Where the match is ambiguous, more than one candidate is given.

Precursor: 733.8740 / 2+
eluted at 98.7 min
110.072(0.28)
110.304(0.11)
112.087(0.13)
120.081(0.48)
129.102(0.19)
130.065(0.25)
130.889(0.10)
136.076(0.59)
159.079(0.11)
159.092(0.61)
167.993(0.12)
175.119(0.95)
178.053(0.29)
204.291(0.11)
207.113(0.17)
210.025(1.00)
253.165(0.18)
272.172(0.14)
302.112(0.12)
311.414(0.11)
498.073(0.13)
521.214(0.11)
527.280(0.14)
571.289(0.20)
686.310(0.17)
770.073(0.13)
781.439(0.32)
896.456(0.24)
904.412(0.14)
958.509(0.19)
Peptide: LRDADDAFFAVAR (prob. 90%)
Source protein: Uncharacterized protein (LtaPh_2700800, A0A640KK86) | Position in protein: 498-510 | Taxon: Leishmania tarentolae | Order not fixed by the main ion series: L1-D5, A7-F8, F9-A12
Assignments: 175.119: y1, 781.439: y7, 896.456: y8, 571.289: b5, 686.310: b6, 904.412: b8, 253.165: b2-NH3, 112.087: imm. R-NH3, 120.081: imm. F

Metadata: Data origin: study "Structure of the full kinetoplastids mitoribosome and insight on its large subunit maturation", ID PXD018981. The study's record names Leishmania tarentolae and Trypanosoma cruzi cruzi. The digest was prepared with trypsin. The mass spectrometer used was Q Exactive, with HCD as the fragmentation method.